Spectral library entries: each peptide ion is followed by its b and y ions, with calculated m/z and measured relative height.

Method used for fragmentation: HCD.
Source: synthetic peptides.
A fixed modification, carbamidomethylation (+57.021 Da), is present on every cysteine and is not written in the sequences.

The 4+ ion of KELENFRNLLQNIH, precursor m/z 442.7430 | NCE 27
{156.077, 28} y1
{256.135, 3} y4^2+
{258.145, 1} b2
{269.161, 7} y2
{371.229, 3} b3
{383.204, 12} y3
{459.246, 2} b7^2+
{500.271, 3} b4
{504.291, 1} y8^2+
{511.262, 29} y4
{516.267, 63} b8^2+
{572.809, 100} b9^2+
{577.825, 1} y9^2+
{624.346, 2} y5
{629.351, 11} b10^2+
{634.847, 1} y10^2+

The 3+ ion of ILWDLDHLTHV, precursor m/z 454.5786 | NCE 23
{227.175, 12} b2
{255.145, 2} y2
{356.193, 2} y3
{417.727, 3} y7^2+
{469.277, 1} y4
{475.241, 8} y8^2+
{568.280, 100} y9^2+
{606.336, 3} y5
{624.822, 37} y10^2+
{721.363, 2} y6
{834.447, 4} y7
{949.474, 5} y8

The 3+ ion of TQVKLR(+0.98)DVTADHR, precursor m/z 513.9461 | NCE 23
{156.593, 3} y2^2+
{175.119, 5} y1
{230.114, 47} b2
{249.625, 2} y4^2+
{300.148, 18} y5^2+
{312.178, 44} y2
{329.182, 6} b3
{349.683, 18} y6^2+
{364.227, 2} b6^2+
{407.196, 10} y7^2+
{421.740, 11} b7^2+
{427.205, 10} y3
{457.277, 20} b4
{471.274, 10} b8^2+
{485.739, 1} y8^2+
{498.242, 31} y4
{521.798, 9} b9^2+
{542.281, 3} y9^2+
{570.361, 3} b5
{599.290, 58} y5
{606.328, 19} y10^2+
{614.830, 3} b11^2+
{655.862, 100} y11^2+
{698.358, 9} y6
{719.892, 4} y12^2+
{727.446, 2} b6
{813.385, 12} y7
{842.473, 13} b7
{941.541, 4} b8

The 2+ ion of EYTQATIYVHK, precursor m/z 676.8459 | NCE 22
{147.113, 23} y1
{284.172, 49} y2
{293.113, 42} b2
{383.240, 25} y3
{394.161, 17} b3
{480.269, 10} y8^2+
{530.793, 100} y9^2+
{546.303, 56} y4
{593.257, 26} b5
{612.325, 28} y10^2+
{694.304, 6} b6
{760.435, 83} y6
{807.388, 7} b7
{831.472, 89} y7
{959.531, 50} y8
{1060.579, 55} y9
{1206.579, 11} b10

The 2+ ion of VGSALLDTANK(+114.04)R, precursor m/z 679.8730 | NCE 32
{157.097, 7} b2
{175.119, 12} y1
{244.129, 9} b3
{315.166, 11} b4
{417.257, 4} y2
{428.250, 11} b5
{466.251, 2} y7^2+
{522.793, 2} y8^2+
{531.300, 8} y3
{541.334, 2} b6
{602.337, 17} y4
{630.339, 4} y11^2+
{703.385, 51} y5
{818.411, 100} y6
{931.496, 100} y7
{1044.580, 35} y8
{1115.617, 5} y9
{1202.649, 2} y10
{1259.670, 4} y11

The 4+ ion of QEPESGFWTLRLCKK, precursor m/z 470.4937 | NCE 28
{147.113, 10} y1
{258.108, 7} b2
{355.161, 2} b3
{409.257, 4} y6^2+
{459.781, 55} y7^2+
{484.204, 3} b4
{541.289, 9} y13^3+
{552.821, 100} y8^2+
{626.355, 16} y9^2+
{628.257, 20} b6
{654.866, 15} y10^2+
{698.382, 12} y11^2+
{775.326, 3} b7
{918.555, 3} y7